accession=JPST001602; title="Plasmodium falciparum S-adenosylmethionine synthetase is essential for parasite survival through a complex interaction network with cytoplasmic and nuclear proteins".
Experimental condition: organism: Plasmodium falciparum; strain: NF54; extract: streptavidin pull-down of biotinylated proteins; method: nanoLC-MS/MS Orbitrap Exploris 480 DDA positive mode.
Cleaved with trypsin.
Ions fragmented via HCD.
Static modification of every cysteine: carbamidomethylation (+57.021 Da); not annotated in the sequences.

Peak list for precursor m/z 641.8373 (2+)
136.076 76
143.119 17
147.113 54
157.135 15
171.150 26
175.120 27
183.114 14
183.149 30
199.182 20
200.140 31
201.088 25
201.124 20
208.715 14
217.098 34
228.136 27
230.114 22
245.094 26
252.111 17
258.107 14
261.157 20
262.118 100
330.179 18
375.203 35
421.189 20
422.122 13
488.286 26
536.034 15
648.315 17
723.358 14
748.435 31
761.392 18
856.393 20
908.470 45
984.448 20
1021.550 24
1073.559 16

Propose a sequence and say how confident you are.
  FNICFLNLNK | 99%

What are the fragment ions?
262.12 b2
147.11 y1
908.47 y7
375.20 b3
748.44 y6
245.09 b2-NH3
488.29 y4
1021.55 y8
261.16 y2
421.19 int ICF

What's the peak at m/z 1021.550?
m/z 1021.550 is y8: the last 8 residues (ICFLNLNK), charge 1+.

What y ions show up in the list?
y1, y2, y4, y6, y7 and y8.